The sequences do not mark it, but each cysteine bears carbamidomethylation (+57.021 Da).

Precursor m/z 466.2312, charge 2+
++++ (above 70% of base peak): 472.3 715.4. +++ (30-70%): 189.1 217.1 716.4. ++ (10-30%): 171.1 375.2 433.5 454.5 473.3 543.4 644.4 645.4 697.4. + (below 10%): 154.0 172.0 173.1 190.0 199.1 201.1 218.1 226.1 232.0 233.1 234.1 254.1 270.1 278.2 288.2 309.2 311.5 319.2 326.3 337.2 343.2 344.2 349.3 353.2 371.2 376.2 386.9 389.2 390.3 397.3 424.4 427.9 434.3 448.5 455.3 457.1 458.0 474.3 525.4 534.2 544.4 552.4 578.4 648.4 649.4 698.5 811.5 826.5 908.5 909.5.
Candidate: SEATAPPMK - 99%
Elemental formula: C39H66N10O14S | Theoretical neutral mass: 930.4481 Da | Precursor error: -0.2 ppm | Share of listed intensity explained: 69% | Bond coverage: 6 of 8 | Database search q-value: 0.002 | Measured neutral mass: 930.448 Da | Order not shown by the fragments: S1-E2, M8-K9
Annotated peaks: 189.1 (a2), 199.1 (b2-H2O), 217.1 (b2), 270.1 (b3-H2O), 278.2 (y2), 288.2 (b3), 371.2 (b4-H2O), 375.2 (y3), 376.2 (y3 M+1), 389.2 (b4), 472.3 (y4), 473.3 (y4 M+1), 543.4 (y5), 544.4 (y5 M+1), 644.4 (y6), 645.4 (y6 M+1), 697.4 (y7-H2O), 715.4 (y7), 716.4 (y7 M+1), 826.5 (y8-H2O)

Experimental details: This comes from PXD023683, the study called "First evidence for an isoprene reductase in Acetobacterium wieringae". The sample: organism: enrichment culture (Acetobacterium wieringae and Comamonas sp.); material: cells; medium: H2/bicarbonate minimal medium; treatment: isoprene; time: 10 days. The sample was digested using trypsin. The measurements used Orbitrap Fusion Lumos as the mass spectrometer and HCD for fragmentation. MS2 resolution: low (0.5 m/z tolerance).